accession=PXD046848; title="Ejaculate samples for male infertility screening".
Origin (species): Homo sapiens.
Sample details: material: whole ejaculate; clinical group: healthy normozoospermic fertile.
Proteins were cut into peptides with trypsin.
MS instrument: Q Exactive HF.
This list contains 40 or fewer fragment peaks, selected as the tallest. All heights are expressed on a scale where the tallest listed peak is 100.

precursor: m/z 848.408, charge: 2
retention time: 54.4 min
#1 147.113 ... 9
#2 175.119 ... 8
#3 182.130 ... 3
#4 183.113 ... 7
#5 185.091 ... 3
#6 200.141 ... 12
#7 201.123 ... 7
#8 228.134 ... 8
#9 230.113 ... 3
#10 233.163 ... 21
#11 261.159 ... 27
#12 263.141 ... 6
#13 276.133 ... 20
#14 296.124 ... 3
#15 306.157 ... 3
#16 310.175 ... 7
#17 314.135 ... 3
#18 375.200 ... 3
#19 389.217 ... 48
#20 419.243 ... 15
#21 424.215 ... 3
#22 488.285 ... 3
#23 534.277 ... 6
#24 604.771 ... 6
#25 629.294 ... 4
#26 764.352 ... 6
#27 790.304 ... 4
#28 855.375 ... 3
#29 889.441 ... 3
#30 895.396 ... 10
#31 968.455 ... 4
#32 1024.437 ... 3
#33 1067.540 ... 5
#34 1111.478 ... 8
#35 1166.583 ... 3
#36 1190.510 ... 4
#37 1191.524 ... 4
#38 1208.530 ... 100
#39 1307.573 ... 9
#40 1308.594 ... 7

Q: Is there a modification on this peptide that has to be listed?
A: No.

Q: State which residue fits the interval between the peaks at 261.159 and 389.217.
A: Subtraction gives 128.058, which matches the residue mass of glutamine (Q) (128.059).

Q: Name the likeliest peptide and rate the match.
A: IFQVPSEMTEDIMR, very high

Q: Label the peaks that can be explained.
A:
175.119	y1
185.091	internal PS
200.141	internal QV-28
228.134	internal QV
233.163	a2
261.159	b2
276.133	internal FQ
296.124	internal PSE-18
306.157	y2
314.135	internal PSE
375.200	internal FQV
389.217	b3
419.243	y3
488.285	b4
534.277	y4
604.771	y10^2
764.352	y6
895.396	y7
1024.437	y8
1111.478	y9
1190.510	y10-18
1191.524	y10-17
1208.530	y10
1307.573	y11

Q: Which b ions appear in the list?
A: b2, b3 and b4.

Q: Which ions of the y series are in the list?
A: y1, y2, y3, y4, y6, y7, y8, y9, y10 and y11.

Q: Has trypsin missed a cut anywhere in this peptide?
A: None were missed.

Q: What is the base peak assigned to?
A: Identity of m/z 1208.530: y10 - the last 10 residues (PSEMTEDIMR), charge 1+.